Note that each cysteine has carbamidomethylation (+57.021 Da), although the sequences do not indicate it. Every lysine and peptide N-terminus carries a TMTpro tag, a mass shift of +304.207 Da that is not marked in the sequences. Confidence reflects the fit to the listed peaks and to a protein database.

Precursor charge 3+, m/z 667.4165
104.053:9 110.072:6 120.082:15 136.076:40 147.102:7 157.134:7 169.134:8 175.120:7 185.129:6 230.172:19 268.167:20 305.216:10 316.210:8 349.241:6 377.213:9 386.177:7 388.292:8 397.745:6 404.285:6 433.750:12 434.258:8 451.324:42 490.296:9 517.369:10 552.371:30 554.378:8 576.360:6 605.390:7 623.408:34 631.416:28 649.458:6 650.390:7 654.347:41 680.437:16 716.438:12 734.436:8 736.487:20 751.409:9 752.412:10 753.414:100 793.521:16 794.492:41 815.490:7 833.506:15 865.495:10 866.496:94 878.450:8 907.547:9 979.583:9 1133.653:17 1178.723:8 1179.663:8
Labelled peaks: imm. F at 120.082 | int. LA-CO at 157.134 | int. LA at 185.129 | tag ion at 305.216 | y1 at 451.324 | y2 at 552.371 | y3-H2O at 605.390 | y3 at 623.408 | b3 at 654.347 | y4 at 736.487 | b4 at 753.414 | b5 at 866.496 | b6 at 979.583 | b8-H2O at 1133.653
Top candidate: FSDVILATILATK
P(correct): 0.99
Modifications: only the fixed ones
Explained intensity: 50%
Cleavages seen: 8 of 12
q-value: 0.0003
Measured neutral mass: 1999.228 Da

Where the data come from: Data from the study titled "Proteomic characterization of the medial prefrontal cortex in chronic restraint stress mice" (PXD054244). The sample under study is from Mus musculus. The sample: material: medial prefrontal cortex. Proteins were digested with trypsin. Measurements were performed with Orbitrap Fusion Lumos as the instrument.